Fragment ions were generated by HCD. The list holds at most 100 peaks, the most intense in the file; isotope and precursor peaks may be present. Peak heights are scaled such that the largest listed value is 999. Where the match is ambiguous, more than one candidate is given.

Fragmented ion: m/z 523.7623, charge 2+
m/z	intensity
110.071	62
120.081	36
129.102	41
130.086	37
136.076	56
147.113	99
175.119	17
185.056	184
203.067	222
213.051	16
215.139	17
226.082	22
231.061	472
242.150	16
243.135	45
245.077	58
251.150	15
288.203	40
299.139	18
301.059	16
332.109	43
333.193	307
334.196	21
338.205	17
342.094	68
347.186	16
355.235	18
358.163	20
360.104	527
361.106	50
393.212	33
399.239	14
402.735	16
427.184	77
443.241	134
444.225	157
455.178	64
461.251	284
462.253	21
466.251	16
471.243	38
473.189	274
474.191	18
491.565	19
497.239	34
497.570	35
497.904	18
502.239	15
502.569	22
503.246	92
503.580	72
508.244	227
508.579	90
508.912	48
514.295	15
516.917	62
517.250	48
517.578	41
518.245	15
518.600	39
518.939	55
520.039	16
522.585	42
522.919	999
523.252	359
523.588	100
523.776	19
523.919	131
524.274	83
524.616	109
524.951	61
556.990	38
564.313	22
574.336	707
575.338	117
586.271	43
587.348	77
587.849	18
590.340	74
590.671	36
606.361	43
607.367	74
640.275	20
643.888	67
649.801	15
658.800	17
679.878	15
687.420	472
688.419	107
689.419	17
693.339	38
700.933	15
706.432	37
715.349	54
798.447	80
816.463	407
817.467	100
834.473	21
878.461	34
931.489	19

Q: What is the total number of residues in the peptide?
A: A total of 8 residues.

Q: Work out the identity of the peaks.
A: 147.113 y1; 333.193 y2; 461.251 y3; 574.336 y4; 687.420 y5; 816.463 y6; 931.489 y7; 466.251 y7^2; 231.061 b2; 360.104 b3; 473.189 b4; 586.271 b5; 129.102 y1-H2O; 130.086 y1-NH3; 443.241 y3-H2O; 444.225 y3-NH3; 798.447 y6-H2O; 213.051 b2-H2O; 342.094 b3-H2O; 455.178 b4-H2O; 203.067 a2; 332.109 a3; 215.139 int(EL-CO); 242.150 int(IQ); 243.135 int(EL); 245.077 int(DE); 355.235 int(LIQ); 358.163 int(DEL); 471.243 int(DELI); 334.196 y2 13C; 361.106 b3 13C; 462.253 y3 13C; 474.191 b4 13C; 575.338 y4 13C; 688.419 y5 13C; 689.419 y5 13C2; 817.467 y6 13C

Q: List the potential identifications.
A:
1. DDELIQWK - 0.99

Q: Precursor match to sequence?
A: The m/z calculates to 523.7613, so the error is +1.9 ppm.

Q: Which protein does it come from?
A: Signal transducer and activator of transcription 5A (STAT5A, P42229), residues 249 to 256; number of other genes with the same peptide: 1.

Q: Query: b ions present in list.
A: b2, b3, b4 and b5.

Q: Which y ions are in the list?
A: y1, y2, y3, y4, y5, y6 and y7.